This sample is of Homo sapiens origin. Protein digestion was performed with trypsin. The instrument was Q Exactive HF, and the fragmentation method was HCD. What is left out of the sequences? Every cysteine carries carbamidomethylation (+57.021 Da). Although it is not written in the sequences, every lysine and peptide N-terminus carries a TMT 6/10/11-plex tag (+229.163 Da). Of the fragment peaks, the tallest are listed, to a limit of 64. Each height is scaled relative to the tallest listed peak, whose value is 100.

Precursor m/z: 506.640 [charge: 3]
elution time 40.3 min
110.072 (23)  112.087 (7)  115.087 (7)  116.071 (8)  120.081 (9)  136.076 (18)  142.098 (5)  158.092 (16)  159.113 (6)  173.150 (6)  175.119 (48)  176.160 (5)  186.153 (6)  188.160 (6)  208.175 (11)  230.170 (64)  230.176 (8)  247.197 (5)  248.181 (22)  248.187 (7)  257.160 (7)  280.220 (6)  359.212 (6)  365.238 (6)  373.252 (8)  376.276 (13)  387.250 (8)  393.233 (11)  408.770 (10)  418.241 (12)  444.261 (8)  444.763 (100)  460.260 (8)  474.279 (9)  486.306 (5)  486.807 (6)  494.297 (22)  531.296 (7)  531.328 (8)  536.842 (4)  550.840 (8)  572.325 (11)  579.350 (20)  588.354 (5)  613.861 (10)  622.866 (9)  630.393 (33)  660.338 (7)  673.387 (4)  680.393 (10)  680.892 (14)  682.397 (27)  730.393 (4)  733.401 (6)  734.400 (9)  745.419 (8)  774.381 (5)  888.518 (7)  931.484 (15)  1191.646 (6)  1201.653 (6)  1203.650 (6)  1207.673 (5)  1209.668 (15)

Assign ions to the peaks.
- y1 +R, 175.119
- y4 +GSV, 418.241
- y5 +L, 531.328
- y6 +V, 630.393
- y7 +D, 745.419
- y9 +GE, 931.484
- b3(2+) +KGE, 387.250
- b4 +D, 888.518
- b4(2+), 444.763
- b5(2+) +V, 494.297
- b6(2+) +L, 550.840
- b7(2+) +G, 579.350
- b8(2+) +S, 622.866
- y1-17, 158.092
- y2-17, 257.160
- b8-18(2+), 613.861
- immonium R-17, 112.087
- cleaved tag, 230.170

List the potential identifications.
KGEDVLGSVR, confident

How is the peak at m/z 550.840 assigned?
The peak at m/z 550.840 is assigned to b6(2+), which represents the first 6 residues (KGEDVL), charge 2+.